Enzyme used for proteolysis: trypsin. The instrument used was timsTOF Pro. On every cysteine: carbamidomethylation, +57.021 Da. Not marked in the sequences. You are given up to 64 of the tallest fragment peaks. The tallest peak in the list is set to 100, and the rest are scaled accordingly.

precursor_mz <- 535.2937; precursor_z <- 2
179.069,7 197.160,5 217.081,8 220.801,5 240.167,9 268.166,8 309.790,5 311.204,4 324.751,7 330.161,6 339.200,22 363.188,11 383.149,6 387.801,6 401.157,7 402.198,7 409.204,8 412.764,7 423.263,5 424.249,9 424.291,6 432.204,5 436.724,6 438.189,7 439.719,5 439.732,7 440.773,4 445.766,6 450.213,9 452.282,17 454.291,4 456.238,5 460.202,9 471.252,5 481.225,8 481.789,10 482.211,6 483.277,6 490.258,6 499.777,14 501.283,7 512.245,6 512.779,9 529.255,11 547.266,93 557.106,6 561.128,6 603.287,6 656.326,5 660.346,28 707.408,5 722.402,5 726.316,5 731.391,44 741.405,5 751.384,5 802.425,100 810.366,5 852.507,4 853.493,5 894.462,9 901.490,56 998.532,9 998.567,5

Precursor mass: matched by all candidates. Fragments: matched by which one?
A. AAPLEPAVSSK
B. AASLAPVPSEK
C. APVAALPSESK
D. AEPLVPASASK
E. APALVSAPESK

APVAALPSESK, candidate C.

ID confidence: very high, 99%
Labelled peaks:
m/z 363.188: y3
m/z 450.213: y4
m/z 547.266: y5
m/z 660.346: y6
m/z 731.391: y7
m/z 802.425: y8
m/z 901.490: y9
m/z 998.567: y10
m/z 499.777: y10^2+
m/z 268.166: b3
m/z 339.200: b4
m/z 707.408: b8
m/z 432.204: y4-H2O
m/z 529.255: y5-H2O
m/z 240.167: a3
m/z 311.204: a4
m/z 217.081: internal SE
m/z 452.282: internal PVAAL